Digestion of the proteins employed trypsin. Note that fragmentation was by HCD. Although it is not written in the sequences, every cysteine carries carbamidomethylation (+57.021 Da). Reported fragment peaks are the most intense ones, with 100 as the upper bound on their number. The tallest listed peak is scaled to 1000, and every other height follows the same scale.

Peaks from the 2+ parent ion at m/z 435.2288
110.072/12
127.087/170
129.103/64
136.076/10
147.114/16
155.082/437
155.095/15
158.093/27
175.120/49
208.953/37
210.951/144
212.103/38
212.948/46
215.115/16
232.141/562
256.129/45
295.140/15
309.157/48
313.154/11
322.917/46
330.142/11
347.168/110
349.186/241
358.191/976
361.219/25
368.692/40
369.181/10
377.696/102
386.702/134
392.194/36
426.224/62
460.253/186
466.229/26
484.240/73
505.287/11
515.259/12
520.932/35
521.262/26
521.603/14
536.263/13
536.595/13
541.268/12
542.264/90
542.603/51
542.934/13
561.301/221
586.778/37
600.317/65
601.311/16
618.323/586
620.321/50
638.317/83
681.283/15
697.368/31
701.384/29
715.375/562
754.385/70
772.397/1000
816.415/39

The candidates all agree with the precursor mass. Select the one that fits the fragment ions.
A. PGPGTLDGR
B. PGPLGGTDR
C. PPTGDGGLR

Choice A, PGPGTLDGR.

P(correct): 99%
Annotated peaks: 772.397 [y8+]; 358.191 [y7++]; 618.323 [y6+]; 232.141 [y2+]; 715.375 [y7+]; 155.082 [b2+]; 349.186 [y7-H2O++]; 561.301 [y5+]; 460.253 [y4+]; 127.087 [a2+]; 386.702 [y8++]; 347.168 [y3+]; 377.696 [y8-H2O++]; 638.317 [b7+]; 484.240 [internal-PGTLD]; 754.385 [y8-H2O+]; 600.317 [y6-H2O+]; 426.224 [precursor-H2O++]; 175.120 [y1+]; 309.157 [b4+]; 256.129 [internal-PGT]; 212.103 [internal-GPG]; 392.194 [b5-H2O+]; 697.368 [y7-H2O+]; 158.093 [y1-NH3+]; 215.115 [y2-NH3+]; 330.142 [y3-NH3+]; 313.154 [internal-GPGT]